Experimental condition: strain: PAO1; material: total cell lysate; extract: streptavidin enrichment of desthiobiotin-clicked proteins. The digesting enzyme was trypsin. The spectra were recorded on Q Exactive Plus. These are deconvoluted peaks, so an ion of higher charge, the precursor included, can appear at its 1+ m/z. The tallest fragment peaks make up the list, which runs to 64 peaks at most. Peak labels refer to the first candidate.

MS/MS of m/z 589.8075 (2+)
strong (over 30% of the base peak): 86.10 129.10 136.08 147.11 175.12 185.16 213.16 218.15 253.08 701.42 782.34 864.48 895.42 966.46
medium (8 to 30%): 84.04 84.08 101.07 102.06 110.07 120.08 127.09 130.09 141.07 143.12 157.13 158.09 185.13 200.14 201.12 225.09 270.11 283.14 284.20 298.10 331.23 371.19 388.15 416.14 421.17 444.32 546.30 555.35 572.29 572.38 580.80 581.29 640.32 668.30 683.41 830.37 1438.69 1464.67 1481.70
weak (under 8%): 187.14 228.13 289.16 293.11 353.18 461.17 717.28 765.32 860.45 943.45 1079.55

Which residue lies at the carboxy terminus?
Arginine, written R.

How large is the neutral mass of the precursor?
1177.600 Da, the result of (m/z minus 1.00728) times 2.

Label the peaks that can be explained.
y(1) 175.12
y(2) 289.16
y(5) 668.30
y(6) 782.34
y(7) 895.42
y(8) 966.46
y(9) 1079.55
b(2) 213.16
b(3) 284.20
y(1)-17 158.09
y(6)-17 765.32
a(2) 185.16
precursor-18^2+ 580.80
int(LA-28) 157.13
int(LA) 185.13
int(LN-28) 200.14
int(LN) 228.13
int(YE) 293.11
E-18 immonium 84.04
L/I immonium 86.10
E immonium 102.06
Y immonium 136.08

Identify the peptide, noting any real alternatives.
VLALNSYENR
Certainty: probable, 90%

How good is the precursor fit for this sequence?
A theoretical m/z of 589.8118 puts the error at -7.4 ppm.

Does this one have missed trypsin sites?
The peptide contains none.